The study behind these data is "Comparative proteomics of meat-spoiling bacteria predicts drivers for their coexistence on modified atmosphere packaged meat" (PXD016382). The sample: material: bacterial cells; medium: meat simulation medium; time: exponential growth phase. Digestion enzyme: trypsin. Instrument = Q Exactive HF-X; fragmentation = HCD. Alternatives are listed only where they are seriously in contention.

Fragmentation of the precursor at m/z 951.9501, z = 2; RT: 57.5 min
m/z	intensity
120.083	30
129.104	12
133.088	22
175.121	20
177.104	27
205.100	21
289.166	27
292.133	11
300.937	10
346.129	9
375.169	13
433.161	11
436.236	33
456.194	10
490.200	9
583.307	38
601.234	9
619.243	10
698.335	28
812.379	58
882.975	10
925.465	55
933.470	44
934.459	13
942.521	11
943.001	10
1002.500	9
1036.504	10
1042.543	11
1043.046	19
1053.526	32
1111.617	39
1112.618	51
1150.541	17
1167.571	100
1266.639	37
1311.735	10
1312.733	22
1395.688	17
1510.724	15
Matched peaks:
y1 +R: 175.121
y2 +N: 289.166
y3 +F: 436.236
y4 +F: 583.307
y5 +D: 698.335
y6 +N: 812.379
y7 +L: 925.465
y8 +Q: 1053.526
y9 +N: 1167.571
y10 +V: 1266.639
y11 +E: 1395.688
y12 +D: 1510.724
b2 +GF: 205.100
b3 +S: 292.133
y8-NH3: 1036.504
y9-NH3: 1150.541
b4-H2O: 375.169
b5-H2O: 490.200
b6-H2O: 619.243
a2: 177.104
int(TDE): 346.129
int(STDE): 433.161
Imm-F: 120.083
Proposed sequence: GFSTDEVNQLNDFFNR [99%]
Elemental formula: C83H119N23O29
Mass error: +16.4 ppm
Bond coverage: 14 of 15
Protein's organism: Carnobacterium divergens
Measured neutral mass: 1901.886 Da